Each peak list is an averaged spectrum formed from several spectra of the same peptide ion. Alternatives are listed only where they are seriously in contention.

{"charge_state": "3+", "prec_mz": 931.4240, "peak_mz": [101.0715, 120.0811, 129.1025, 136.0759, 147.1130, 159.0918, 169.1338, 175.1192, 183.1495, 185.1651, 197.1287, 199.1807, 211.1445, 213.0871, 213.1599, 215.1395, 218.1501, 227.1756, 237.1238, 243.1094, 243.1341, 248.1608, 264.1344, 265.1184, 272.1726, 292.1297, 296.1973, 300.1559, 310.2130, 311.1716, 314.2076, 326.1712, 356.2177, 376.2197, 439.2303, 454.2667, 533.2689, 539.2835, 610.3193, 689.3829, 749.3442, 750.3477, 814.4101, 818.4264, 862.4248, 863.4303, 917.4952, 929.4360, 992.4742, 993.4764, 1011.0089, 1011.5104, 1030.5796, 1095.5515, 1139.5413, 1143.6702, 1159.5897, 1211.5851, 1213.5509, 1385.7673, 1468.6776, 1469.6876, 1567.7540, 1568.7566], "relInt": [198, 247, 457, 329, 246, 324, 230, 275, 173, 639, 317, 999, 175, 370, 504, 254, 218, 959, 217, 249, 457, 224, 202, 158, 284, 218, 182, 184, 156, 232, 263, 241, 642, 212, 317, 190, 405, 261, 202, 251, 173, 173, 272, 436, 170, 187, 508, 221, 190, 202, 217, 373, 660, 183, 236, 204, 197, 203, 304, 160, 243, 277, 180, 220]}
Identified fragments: 147.1130 is y1 +K, 248.1608 is y2 +T, 376.2197 is y3 +Q, 539.2835 is y4 +Y, 610.3193 is y5 +A, 814.4101 is y7 +GF, 929.4360 is y8 +D, 292.1297 is b2 +QY, 129.1025 is y1-H2O, 101.0715 is a1, 264.1344 is a2, 120.0811 is imm(F), 136.0759 is imm(Y), 159.0918 is imm(W)
ID: QYPIVSIEDGL[+15.9949]DESDWDGFAYQTK 0.90
PTMs: oxidation on L11
Formula: C125H178N28O45
Order not shown by the fragments: Q1-Y2, P3-W16, G18-F19

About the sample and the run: The analysed material came from Escherichia coli. The fragments were produced by HCD.